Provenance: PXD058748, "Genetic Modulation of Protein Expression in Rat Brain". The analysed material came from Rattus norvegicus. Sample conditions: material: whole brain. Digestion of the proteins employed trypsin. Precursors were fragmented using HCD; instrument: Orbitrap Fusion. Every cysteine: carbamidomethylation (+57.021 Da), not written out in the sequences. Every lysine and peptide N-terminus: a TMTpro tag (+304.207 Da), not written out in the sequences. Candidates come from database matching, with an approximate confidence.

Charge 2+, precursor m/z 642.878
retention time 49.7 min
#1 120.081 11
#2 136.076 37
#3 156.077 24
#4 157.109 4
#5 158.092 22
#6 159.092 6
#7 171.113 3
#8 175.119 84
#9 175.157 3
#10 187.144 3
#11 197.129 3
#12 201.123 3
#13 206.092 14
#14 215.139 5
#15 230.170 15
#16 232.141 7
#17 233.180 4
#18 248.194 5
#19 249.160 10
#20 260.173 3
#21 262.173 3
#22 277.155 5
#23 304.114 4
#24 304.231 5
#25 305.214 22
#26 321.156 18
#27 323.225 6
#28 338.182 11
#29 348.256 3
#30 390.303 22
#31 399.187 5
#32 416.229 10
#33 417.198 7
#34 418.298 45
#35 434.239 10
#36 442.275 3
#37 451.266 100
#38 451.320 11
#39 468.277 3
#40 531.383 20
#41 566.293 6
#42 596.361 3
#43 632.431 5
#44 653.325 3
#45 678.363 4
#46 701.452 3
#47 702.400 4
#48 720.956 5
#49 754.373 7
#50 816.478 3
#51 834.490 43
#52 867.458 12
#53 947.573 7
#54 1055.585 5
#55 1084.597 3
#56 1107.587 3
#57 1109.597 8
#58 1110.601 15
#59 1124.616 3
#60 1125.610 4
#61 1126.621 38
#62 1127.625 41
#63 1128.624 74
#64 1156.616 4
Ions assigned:
mz,ion
136.076,immonium Y
157.109,y1-18
158.092,y1-17
175.119,y1
187.144,IT-28 internal
197.129,IT-18 internal
215.139,IT internal
249.160,LY-28 internal
277.155,LY internal
304.114,TSD internal
305.214,intact tag
321.156,y2-17
338.182,y2
390.303,a1
417.198,ITSD internal
418.298,b1
451.266,y3
531.383,b2
566.293,y4
632.431,b3
653.325,y5
701.452,b4-18
754.373,y6
816.478,b5-18
834.490,b5
867.458,y7
947.573,b6
Best hit: IITSDLYR (confidence 99%)
Chemical formula: C52[13C]7H98N12[15N]2O17
Bonds covered: 7 of 7
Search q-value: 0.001
Protein: Translation initiation factor eIF2B subunit epsilon (Eif2b5, Q64350)
Residues: 117-124
Species: Rattus norvegicus
Precursor neutral mass: 1283.741 Da